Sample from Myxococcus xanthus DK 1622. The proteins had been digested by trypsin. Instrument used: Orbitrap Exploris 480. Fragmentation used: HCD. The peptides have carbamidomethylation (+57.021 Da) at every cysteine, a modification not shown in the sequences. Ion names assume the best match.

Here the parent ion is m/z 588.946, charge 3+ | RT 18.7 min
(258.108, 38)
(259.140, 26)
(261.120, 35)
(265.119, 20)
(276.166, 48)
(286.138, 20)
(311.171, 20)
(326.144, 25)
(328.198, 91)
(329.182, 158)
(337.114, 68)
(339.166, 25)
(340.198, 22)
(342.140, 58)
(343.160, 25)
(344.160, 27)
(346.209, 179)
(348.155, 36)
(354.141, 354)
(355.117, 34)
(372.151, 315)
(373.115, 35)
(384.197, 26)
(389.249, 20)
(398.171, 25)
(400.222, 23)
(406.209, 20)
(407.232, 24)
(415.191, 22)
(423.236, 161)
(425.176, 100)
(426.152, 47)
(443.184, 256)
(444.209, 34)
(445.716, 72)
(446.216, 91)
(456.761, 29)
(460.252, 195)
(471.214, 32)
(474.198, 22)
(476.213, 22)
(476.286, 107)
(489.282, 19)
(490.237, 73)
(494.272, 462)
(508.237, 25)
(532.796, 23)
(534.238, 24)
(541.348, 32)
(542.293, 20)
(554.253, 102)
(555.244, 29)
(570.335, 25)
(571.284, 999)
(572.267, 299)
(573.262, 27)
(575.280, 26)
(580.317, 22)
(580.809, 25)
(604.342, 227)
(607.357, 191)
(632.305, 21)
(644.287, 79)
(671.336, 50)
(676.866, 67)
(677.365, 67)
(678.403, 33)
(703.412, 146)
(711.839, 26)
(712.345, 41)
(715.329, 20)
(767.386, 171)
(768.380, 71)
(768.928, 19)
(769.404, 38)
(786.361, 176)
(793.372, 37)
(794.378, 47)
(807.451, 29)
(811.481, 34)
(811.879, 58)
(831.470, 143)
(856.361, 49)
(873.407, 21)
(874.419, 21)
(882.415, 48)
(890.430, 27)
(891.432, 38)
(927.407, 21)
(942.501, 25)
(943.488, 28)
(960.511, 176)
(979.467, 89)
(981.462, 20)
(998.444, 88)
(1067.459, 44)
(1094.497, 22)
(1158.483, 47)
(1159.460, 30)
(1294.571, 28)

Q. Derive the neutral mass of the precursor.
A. M = (m/z − 1.00728) × 3 = 1763.816 Da.

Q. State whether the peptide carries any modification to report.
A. No reportable modification.

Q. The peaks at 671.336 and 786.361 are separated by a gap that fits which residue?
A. The gap is 115.025, which matches aspartate (D), residue mass 115.027.

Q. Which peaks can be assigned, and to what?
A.
276.166 y2
423.236 y3
494.272 y4
607.357 y5
767.386 y6
384.197 y6^2+
882.415 y7
979.467 y8
490.237 y8^2+
1094.497 y9
1294.571 y11
711.839 y12^2+
811.879 y14^2+
343.160 b4
542.293 b6
671.336 b7
786.361 b8
998.444 b10
1158.483 b11
259.140 y2-17
406.209 y3-17
311.171 internal AEK-18
329.182 internal AEK
373.115 internal PDC
400.222 internal AAEK
444.209 internal KAED
712.345 y12^2+ iso1

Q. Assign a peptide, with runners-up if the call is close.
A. AAAEKAEDPDCLAFTR
Chance of being right: 99%
Competing matches: none in contention